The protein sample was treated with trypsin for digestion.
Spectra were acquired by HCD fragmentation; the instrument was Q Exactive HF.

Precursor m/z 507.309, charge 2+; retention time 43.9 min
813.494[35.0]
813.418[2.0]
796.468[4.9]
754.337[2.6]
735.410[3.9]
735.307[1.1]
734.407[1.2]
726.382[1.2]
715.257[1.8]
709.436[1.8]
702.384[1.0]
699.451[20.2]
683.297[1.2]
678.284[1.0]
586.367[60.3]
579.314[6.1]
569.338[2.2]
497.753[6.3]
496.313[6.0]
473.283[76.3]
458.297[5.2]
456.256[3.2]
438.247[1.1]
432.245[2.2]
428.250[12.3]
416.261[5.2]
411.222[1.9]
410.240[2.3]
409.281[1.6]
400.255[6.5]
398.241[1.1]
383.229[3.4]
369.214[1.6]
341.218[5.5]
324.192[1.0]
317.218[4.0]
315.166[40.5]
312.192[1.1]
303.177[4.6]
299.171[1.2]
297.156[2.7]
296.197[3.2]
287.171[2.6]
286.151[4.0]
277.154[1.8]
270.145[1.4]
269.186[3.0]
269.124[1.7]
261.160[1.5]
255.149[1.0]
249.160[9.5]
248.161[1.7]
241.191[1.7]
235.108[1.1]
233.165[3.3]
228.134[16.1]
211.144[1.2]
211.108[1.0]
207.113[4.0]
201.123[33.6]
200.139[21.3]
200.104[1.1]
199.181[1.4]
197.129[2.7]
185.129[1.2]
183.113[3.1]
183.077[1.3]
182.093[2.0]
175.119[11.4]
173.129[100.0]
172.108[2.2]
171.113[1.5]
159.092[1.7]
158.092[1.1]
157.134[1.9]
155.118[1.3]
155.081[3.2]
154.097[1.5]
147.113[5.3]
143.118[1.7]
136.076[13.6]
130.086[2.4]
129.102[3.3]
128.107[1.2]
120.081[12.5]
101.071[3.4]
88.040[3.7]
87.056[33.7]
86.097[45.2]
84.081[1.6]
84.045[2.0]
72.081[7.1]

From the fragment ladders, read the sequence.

Given a precursor m/z of 507.309 and a charge of 2+, the neutral mass equals 1012.603 Da.

Stepping through the y ions from the C-terminus, beginning from water plus a proton (19.018):
y1 175.119: +156.101 = R
y2 303.177: +128.058 = Q
y3 416.261: +113.084 = L/I
y4 473.283: +57.022 = G
y5 586.367: +113.084 = L/I
y6 699.451: +113.084 = L/I
y7 813.494: +114.043 = N
Last y ion to whole peptide (MH+): 200.12 = possibly L/I + S, or T + V

b series, reading in from the N-terminus, initial value a proton (1.007):
b2 201.123: +200.116 = possibly L/I + S, or T + V
b3 315.166: +114.043 = N
b4 428.250: +113.084 = L/I

Combined: [200.116 Da]NLLGLQR. These steps give only the mass of each gap. L is written for L/I.

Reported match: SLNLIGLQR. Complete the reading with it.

The gap of 200.116 is SL, calculated 200.116.
Whole peptide: calculated 1012.603 Da, measured 1012.603.

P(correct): 99%
Peak identities: immonium Q-NH3 84.05, immonium L/I 86.10, immonium N 87.06, immonium Q 101.07, IG-CO internal 143.12, y1-NH3 158.09, IG internal 171.11, a2 173.13, y1 175.12, b2-H2O 183.11, LN-CO internal 200.14, b2 201.12, LN internal 228.13, y2-NH3 286.15, a3 287.17, b3-H2O 297.16, GLQ internal 299.17, y2 303.18, b3 315.17, LNL internal 341.22, NLIG internal 398.24, a4 400.26, b4-H2O 410.24, b4-NH3 411.22, y3 416.26, b4 428.25, y4-NH3 456.26, y4 473.28, y5-NH3 569.34, y5 586.37, y6 699.45, y7-NH3 796.47, y7 813.49